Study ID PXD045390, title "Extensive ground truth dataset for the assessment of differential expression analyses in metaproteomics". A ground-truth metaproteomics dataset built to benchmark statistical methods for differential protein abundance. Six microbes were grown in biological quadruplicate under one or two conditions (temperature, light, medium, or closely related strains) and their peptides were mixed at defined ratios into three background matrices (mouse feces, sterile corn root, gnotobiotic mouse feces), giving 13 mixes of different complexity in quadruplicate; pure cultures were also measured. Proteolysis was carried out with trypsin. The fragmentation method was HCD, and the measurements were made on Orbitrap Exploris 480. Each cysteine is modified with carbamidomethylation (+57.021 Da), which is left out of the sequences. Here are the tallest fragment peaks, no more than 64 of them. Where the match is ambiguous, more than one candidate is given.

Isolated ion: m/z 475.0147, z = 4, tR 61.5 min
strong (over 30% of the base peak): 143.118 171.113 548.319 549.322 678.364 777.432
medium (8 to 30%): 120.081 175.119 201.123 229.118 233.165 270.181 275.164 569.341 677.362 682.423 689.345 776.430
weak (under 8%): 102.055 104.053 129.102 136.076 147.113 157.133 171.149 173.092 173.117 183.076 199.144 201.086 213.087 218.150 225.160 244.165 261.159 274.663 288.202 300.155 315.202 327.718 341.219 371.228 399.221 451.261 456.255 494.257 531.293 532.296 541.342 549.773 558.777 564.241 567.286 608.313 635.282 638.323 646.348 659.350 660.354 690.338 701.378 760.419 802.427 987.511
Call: ALRDIIVEANTEEKPAK, probability 0.99
Elemental formula: C82H141N23O28
Error: -1.0 ppm
Cleavages seen: 10 of 16
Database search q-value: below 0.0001
Measured neutral mass: 1896.030 Da
Order not shown by the fragments: A1-D4, A9-N10, E12-K14
Ions assigned:
ion	m/z
E immonium	102.055
y1-H2O	129.102
y1	147.113
a2	157.133
y2-NH3	201.123
y2	218.150
y3	315.202
b4	456.255
y9 2+	494.257
a5	541.342
y10-H2O 2+	549.773
y10 2+	558.777
b5	569.341
y11 2+	608.313
b6	682.423
y6	701.378
y7	802.427
y9	987.511
Likely interfering peptide: AVVEPYIR/2 at m/z 473.77, with b2 171.113, y1 175.119, b3 270.181, y2 288.202, b4 399.221, y4 548.319, y5 677.362, y6 776.430